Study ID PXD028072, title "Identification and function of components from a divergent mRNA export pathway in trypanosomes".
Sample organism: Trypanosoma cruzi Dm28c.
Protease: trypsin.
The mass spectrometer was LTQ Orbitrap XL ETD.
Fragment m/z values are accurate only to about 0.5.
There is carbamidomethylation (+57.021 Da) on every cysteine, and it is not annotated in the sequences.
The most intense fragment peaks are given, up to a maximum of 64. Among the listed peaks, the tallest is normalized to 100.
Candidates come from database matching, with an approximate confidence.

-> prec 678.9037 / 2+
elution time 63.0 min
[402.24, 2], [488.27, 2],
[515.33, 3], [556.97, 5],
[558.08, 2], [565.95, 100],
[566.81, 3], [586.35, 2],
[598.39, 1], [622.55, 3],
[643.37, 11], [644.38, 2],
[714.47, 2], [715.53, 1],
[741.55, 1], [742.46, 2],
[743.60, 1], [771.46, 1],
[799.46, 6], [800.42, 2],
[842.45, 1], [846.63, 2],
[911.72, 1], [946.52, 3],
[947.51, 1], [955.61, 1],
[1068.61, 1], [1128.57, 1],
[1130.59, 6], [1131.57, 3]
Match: ILPSFGVGAILNR (99%)
Modified residues: none
Molecular formula: C63H105N17O16
Error: +0.2 ppm
Share of listed intensity explained: 90%
Cleavages seen: 10 of 12
Protein: Mitochondrial carrier protein (TCDM_08430, V5B7S6)
Residues: 283-295
Order not shown by the fragments: P3-S4, N12-R13
Labelled peaks: 402.24 -> y3, 515.33 -> y4, 586.35 -> y5, 643.37 -> y6, 742.46 -> y7, 799.46 -> y8, 946.52 -> y9, 1130.59 -> y11, 565.95 -> y11++, 622.55 -> y12++, 771.46 -> b8, 842.45 -> b9, 1068.61 -> b11, 556.97 -> y11-H2O++, 644.38 -> y6 13C, 743.60 -> y7 13C, 800.42 -> y8 13C, 947.51 -> y9 13C, 1131.57 -> y11 13C